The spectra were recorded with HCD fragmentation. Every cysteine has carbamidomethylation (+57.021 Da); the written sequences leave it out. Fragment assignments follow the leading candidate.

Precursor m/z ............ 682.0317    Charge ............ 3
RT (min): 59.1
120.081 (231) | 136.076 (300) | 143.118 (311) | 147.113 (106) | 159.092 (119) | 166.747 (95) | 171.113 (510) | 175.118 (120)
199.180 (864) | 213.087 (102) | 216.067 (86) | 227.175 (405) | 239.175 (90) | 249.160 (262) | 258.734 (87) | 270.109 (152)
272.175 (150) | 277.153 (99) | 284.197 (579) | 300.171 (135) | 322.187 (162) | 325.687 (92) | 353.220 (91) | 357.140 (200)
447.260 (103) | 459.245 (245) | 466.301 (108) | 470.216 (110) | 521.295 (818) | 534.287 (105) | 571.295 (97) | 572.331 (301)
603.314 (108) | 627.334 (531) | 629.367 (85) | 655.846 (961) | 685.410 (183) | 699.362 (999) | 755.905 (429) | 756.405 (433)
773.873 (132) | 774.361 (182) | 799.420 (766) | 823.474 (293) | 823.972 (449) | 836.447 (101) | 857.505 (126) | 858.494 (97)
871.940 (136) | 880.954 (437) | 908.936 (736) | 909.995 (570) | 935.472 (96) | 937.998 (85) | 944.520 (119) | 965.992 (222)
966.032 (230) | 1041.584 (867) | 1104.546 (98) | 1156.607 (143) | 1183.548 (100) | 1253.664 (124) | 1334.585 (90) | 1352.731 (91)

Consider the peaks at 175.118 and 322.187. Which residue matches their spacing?
Observed difference: 147.069. Matching residue: phenylalanine (F). Residue mass: 147.068.

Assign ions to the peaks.
imm. F at 120.081, imm. Y at 136.076, a2 at 143.118, b2 at 171.113, y1 at 175.118, internal LL-CO at 199.180, internal PD at 213.087, internal LL at 227.175, internal LY-CO at 249.160, internal GPD at 270.109, internal LY at 277.153, b3 at 284.197, y2 at 322.187, internal SGPD at 357.140, b4 at 447.260, y3 at 459.245, y9²⁺ at 521.295, b5 at 534.287, y4 at 572.331, y11²⁺ at 627.334, b6-H2O at 629.367, y12²⁺ at 655.846, y5 at 685.410, y13²⁺ at 699.362, y14²⁺ at 755.905, y14²⁺+i at 756.405, y15²⁺ at 799.420, y7 at 857.505, y16-H2O²⁺ at 871.940, y16²⁺ at 880.954, y9 at 1041.584, y10 at 1156.607, y11 at 1253.664

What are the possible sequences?
GLLYSLSGPDPSTAILHFR [secure]

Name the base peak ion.
m/z 699.362 is labelled y13²⁺, which refers to the last 13 residues (SGPDPSTAILHFR), charge 2+.

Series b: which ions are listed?
b2, b3, b4 and b5.

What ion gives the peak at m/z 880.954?
The signal at m/z 880.954 corresponds to y16²⁺, namely the last 16 residues (YSLSGPDPSTAILHFR), charge 2+.